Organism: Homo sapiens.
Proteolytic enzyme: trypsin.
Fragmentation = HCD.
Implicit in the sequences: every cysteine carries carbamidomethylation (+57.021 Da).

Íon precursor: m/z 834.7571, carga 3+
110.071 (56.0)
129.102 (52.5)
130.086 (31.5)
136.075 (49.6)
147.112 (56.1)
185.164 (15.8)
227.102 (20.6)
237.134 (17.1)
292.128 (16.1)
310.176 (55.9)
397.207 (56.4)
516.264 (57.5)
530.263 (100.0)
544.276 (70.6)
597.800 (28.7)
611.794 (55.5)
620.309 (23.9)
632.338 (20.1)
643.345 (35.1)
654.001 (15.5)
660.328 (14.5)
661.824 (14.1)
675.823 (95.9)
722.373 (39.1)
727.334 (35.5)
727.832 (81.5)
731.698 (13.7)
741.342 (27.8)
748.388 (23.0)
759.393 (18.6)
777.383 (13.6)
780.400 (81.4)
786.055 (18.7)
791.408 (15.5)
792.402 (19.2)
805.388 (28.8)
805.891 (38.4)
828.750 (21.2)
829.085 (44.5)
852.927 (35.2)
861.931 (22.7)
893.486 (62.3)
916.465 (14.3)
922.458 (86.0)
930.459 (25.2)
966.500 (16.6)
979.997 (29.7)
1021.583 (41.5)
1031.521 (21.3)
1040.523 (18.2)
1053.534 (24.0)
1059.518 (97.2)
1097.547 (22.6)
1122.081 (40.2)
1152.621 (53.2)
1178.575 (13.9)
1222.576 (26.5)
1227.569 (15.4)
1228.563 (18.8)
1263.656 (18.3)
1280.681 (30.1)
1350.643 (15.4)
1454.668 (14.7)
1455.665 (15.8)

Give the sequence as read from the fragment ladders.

The precursor appears at m/z 834.7571 with charge 3+; its neutral mass is 2501.249 Da.

From a start of water plus a proton (19.018), the y ions read from the C-terminal end:
y1 147.112: +128.094 = K
y2 310.176: +163.064 = Y
y3 397.207: +87.031 = S
y4 544.276: +147.069 = F
y5 643.345: +99.069 = V
y6 780.400: +137.055 = H
y7 893.486: +113.086 = L/I
y8 1021.583: +128.097 = K
y9 1152.621: +131.038 = M
y10 1280.681: +128.060 = Q
From: last y ion; to: whole peptide (MH+); difference: 1221.58 = an open gap

b ladder as read from the N-terminus, with a proton (1.007) as the base:
b(n) 660.328: +659.321 = an open gap
b(n) 759.393: +99.065 = V
b(n) 922.458: +163.065 = Y
b(n) 1059.518: +137.060 = H
b(n) 1222.576: +163.058 = Y
b(n) 1350.643: +128.067 = Q

From these steps alone: {659.321}VYHYQMKLHVFSYK. L stands for leucine or isoleucine, which have the same mass.

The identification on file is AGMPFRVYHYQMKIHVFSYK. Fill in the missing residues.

The gap of 659.321 is AGMPFR, calculated 659.321.
Total: 2501.250 Da calculated, 2501.249 Da from the precursor.

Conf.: 99%
Interpreted peaks: 530.263 is b9^2; 1059.518 is b9; 675.823 is b11^2; 922.458 is b8; 780.400 is y6; 544.276 is y4; 893.486 is y7; 397.207 is y3; 147.112 is y1; 110.071 is immonium H; 310.176 is y2; 611.794 is b10^2; 1152.621 is y9; 129.102 is y1-H2O; 136.075 is immonium Y; 829.085 is parent-NH3^3; 1021.583 is y8; 1122.081 is y17^2; 722.373 is y11^2; 805.891 is b13^2 iso1; 852.927 is b14-H2O^2; 643.345 is y5; 130.086 is y1-NH3; 1280.681 is y10; 979.997 is b16^2; 805.388 is b13^2; 741.342 is b12^2; 1222.576 is b10; 930.459 is b15^2; 1053.534 is b17^2; 748.388 is y17^3; 861.931 is b14^2; 1031.521 is a9; 828.750 is parent-H2O^3; 759.393 is b7; 1263.656 is y10-NH3; 237.134 is HV internal; 292.128 is YQ internal; 1350.643 is b11; 660.328 is b6; 1178.575 is b19^2